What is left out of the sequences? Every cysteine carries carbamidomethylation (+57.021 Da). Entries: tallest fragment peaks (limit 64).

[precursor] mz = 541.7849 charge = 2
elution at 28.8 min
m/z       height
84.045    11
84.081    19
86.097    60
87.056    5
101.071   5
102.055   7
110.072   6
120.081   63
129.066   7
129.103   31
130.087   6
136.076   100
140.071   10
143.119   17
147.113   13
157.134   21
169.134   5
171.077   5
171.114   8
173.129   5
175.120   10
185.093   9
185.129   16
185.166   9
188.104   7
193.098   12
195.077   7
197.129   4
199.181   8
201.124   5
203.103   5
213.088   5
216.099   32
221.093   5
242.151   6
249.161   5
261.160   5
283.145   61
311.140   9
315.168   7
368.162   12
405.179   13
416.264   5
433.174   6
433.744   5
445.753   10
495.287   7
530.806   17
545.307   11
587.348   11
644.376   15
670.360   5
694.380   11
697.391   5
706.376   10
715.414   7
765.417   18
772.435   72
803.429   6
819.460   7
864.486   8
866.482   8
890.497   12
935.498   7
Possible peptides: {"FYGAVEQIR": 0.99}
Mods: none | Formula: C50H75N13O14 | Theoretical neutral mass: 1081.5556 Da | Explained intensity: 56% | Bond coverage: 7 of 8
Peak annotations: 84.045 (immonium E-H2O) | 86.097 (immonium L/I) | 101.071 (immonium Q) | 102.055 (immonium E) | 120.081 (immonium F) | 129.066 (internal-GA) | 136.076 (immonium Y) | 143.119 (internal-AV-CO) | 171.114 (internal-AV) | 175.120 (y1) | 193.098 (internal-YG-CO) | 221.093 (internal-YG) | 242.151 (internal-QI) | 283.145 (a2) | 311.140 (b2) | 368.162 (b3) | 416.264 (y3) | 545.307 (y4) | 644.376 (y5) | 715.414 (y6) | 772.435 (y7) | 935.498 (y8)

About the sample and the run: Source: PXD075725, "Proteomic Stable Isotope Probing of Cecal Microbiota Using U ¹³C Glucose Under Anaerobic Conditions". Proteolysis was carried out with trypsin. Run on Orbitrap Fusion Lumos, fragmented with HCD.